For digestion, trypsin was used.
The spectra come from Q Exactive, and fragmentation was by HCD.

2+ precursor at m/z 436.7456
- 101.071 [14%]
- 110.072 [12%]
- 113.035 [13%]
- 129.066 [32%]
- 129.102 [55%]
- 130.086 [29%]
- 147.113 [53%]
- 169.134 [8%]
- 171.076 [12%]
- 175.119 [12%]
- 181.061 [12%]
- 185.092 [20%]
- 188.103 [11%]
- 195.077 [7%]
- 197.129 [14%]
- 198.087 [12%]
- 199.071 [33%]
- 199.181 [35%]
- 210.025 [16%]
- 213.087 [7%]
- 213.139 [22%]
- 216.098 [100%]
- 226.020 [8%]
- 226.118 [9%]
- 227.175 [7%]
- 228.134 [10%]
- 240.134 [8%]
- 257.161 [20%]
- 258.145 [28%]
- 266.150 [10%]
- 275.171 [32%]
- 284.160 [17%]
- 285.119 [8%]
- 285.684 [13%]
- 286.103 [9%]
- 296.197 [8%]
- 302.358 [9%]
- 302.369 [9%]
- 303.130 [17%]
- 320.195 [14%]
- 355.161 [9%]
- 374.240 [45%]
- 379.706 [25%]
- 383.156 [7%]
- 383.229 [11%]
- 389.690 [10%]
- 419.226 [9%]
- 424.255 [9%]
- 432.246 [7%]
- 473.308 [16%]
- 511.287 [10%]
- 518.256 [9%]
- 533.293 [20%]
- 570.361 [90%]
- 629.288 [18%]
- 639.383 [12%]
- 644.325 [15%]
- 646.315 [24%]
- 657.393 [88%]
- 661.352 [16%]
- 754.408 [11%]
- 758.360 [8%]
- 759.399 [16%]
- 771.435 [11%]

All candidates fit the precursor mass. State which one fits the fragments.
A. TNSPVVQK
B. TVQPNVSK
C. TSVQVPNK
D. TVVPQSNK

TNSPVVQK, choice A. In terms of matched b and y ions, the counts are 10 for A, 2 for B, 2 for C and 2 for D.

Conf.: 99%
Explained peaks: y1 +K at 147.113; y2 +Q at 275.171; y3 +V at 374.240; y4 +V at 473.308; y5 +P at 570.361; y5++ at 285.684; y6 +S at 657.393; y7 +N at 771.435; b2 +TN at 216.098; b3 +S at 303.130; y1-H2O at 129.102; y1-NH3 at 130.086; y2-H2O at 257.161; y2-NH3 at 258.145; y6-H2O at 639.383; y6-H2O++ at 320.195; y7-NH3 at 754.408; b2-H2O at 198.087; b2-NH3 at 199.071; b3-H2O at 285.119; b3-NH3 at 286.103; b4-NH3 at 383.156; a2 at 188.103; internal-PV-CO at 169.134; internal-SP at 185.092; internal-PV at 197.129; internal-VQ at 228.134; internal-SPV-H2O at 266.150; internal-SPV at 284.160; internal-PVV at 296.197; internal-SPVV at 383.229; internal-PVVQ at 424.255; immonium Q at 101.071